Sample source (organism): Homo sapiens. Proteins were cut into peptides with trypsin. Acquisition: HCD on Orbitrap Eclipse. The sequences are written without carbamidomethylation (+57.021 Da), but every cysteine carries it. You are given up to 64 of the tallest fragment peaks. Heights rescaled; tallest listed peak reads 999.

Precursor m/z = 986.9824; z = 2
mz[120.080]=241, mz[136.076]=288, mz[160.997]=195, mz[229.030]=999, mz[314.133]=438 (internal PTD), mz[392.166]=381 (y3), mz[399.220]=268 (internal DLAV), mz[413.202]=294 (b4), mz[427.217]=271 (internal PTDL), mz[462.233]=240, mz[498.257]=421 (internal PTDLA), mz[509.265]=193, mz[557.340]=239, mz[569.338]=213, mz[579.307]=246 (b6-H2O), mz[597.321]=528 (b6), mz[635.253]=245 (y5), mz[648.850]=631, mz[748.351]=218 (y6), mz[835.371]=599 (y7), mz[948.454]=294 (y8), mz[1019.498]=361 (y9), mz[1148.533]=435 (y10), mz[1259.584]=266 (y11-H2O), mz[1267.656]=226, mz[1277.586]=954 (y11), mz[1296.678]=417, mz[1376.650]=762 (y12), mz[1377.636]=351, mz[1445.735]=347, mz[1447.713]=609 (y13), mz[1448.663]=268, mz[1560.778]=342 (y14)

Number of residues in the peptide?
The peptide is 18 residues long.

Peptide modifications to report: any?
No, none to report.

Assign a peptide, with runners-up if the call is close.
VPTDLAVEEALSLQDGCR
Confidence: almost certain, 99%

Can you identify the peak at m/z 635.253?
Peak m/z 635.253 -> y5: the last 5 residues (QDGCR), charge 1+.

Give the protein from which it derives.
Nesprin-1 (SYNE1, Q8NF91), residues 4700 to 4717.